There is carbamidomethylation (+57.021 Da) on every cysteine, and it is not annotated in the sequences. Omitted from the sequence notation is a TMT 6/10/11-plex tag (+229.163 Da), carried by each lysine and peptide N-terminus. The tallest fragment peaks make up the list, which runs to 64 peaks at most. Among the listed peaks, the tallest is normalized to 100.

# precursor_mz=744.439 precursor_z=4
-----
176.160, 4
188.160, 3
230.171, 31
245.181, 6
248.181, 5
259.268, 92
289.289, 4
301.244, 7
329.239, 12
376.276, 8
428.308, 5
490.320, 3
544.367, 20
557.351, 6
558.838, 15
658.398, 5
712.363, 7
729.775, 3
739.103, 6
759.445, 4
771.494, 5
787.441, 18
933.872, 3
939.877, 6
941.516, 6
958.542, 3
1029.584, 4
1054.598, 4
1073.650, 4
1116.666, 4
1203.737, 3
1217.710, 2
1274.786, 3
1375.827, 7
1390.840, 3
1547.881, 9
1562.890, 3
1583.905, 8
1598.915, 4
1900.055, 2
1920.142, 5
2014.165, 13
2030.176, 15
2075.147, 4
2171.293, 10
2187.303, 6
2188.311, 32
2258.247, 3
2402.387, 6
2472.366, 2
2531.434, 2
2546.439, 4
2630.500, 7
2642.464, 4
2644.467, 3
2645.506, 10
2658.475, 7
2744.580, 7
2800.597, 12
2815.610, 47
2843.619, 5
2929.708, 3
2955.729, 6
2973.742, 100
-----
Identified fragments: no ion series assigned
Matches: unassigned
Observed mass: 2973.727 Da

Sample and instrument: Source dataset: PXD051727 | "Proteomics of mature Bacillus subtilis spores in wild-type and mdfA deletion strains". Species of origin: Bacillus subtilis PY79. Experimental condition: strain: PY79; material: mature spores; extract: high pH reversed-phase peptide fraction; fraction: 5. Digestion of the proteins employed trypsin. Source instrument: Orbitrap Fusion.